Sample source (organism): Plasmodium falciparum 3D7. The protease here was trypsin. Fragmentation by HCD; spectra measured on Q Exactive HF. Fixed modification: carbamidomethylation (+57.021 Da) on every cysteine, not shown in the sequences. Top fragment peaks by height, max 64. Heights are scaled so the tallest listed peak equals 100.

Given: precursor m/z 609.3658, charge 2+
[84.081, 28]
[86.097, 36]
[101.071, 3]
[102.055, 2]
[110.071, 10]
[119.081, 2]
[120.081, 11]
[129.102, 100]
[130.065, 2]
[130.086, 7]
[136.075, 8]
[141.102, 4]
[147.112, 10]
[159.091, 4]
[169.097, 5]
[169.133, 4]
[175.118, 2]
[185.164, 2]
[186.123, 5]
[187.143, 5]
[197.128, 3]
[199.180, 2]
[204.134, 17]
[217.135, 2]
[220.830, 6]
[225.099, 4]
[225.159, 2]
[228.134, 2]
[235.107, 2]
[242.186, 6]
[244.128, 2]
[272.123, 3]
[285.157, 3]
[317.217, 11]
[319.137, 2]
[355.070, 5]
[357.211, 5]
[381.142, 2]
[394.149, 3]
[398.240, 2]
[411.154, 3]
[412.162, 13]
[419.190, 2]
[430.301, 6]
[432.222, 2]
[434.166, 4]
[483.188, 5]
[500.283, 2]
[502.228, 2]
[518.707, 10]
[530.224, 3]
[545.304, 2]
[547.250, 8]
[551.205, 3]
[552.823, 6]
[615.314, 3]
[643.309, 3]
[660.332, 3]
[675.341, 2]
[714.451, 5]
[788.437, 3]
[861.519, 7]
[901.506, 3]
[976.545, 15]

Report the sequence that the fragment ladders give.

Precursor record: m/z 609.3658 | charge 2+ | neutral mass 1216.717 Da.

We read the y series from the C-terminus, starting from water plus a proton (19.018):
y1 147.112: +128.094 = K
y2 204.134: +57.022 = G
y3 317.217: +113.083 = L/I
y4 430.301: +113.084 = L/I
y(n) 714.451: +284.150 = possibly Q + R (order not shown)
y(n) 861.519: +147.068 = F
y(n) 976.545: +115.026 = D
Interval from the last y ion to the full peptide (MH+): 241.18 = possibly K + L/I (order not shown)

Take a proton (1.007) as the start and read the b series from the N-terminus:
b2 242.186: +241.179 = possibly K + L/I (order not shown)
b3 357.211: +115.025 = D
b(n) 675.341: +318.130 = an unread stretch
b(n) 901.506: +226.165 = possibly L/I + L/I
From the final b ion to the whole peptide (MH+ minus water): 298.21 = an unread stretch

Given the precursor mass, the b ion at 675.341 and the y ion at 714.451 break bonds that are 171.06 apart: possibly G + N (order not shown)
Given the precursor mass, the b ion at 675.341 and the y ion at 430.301 break bonds that are 113.09 apart: L/I

Partial sequence: [241.179 Da]DF[171.06 Da]LLLGK. L = Leu or Ile.

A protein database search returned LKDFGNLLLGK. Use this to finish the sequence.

LK accounts for the 241.179 gap (calc. 241.179).
GN accounts for the 171.06 gap (calc. 171.064).
Total: 1216.718 Da calculated, 1216.717 Da from the precursor.

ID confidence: 0.99
Explained peaks: 84.081 = immonium K-NH3; 86.097 = immonium L/I; 120.081 = immonium F; 129.102 = y1-H2O; 130.086 = y1-NH3; 147.112 = y1; 186.123 = y2-H2O; 204.134 = y2; 225.159 = b2-NH3; 242.186 = b2; 285.157 = internal GNL; 317.217 = y3; 319.137 = internal FGN; 357.211 = b3; 398.240 = internal GNLL; 430.301 = y4; 432.222 = internal FGNL; 434.166 = internal DFGN; 552.823 = y10^2+; 675.341 = b6; 714.451 = y7; 861.519 = y8; 901.506 = b8; 976.545 = y9